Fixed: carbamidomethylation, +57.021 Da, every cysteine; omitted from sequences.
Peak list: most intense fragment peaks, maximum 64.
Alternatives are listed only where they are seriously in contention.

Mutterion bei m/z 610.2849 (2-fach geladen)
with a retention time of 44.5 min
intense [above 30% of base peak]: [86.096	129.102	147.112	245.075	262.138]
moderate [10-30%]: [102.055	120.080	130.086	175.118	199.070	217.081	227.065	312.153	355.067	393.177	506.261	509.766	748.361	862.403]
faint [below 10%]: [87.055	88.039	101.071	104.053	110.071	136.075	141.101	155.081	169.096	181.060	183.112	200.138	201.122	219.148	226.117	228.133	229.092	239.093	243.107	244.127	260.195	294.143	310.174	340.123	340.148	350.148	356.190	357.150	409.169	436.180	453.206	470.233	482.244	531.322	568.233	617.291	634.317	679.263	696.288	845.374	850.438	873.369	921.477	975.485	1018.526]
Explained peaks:
- 86.10: immonium L/I
- 87.06: immonium N
- 88.04: immonium D
- 101.07: immonium Q
- 102.06: a1
- 104.05: immonium M
- 129.10: y1-H2O
- 130.09: y1-NH3
- 147.11: y1
- 200.14: IN-CO internal
- 217.08: a2
- 227.07: b2-H2O
- 228.13: IN internal
- 229.09: NN internal
- 243.11: NQ internal
- 244.13: y2-H2O
- 245.08: b2
- 262.14: y2
- 340.15: b3-H2O
- 356.19: NQL internal
- 357.15: NNQ internal
- 393.18: y3
- 470.23: INNQ internal
- 506.26: y4
- 568.23: b5-H2O
- 617.29: y5-NH3
- 634.32: y5
- 696.29: b6-H2O
- 748.36: y6
- 845.37: y7-NH3
- 862.40: y7
- 975.49: y8
Candidate: EDINNQLMDK, probability 0.99
PTMs: none | Chemical formula: C49H82N14O20S | Monoisotopic mass: 1218.5551 Da | Precursor error: +0.2 ppm | Backbone bonds with an ion: 8 of 9 | Protein: Prefoldin subunit 1 (PFDN1, A0A671TU49) | Residues: 74-83

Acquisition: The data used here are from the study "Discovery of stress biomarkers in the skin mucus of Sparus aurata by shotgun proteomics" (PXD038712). Sampled organism(s): Sparus aurata. Sample details: material: skin mucus; treatment: hypoxia. Protease for the digest: trypsin. Acquired on Q Exactive.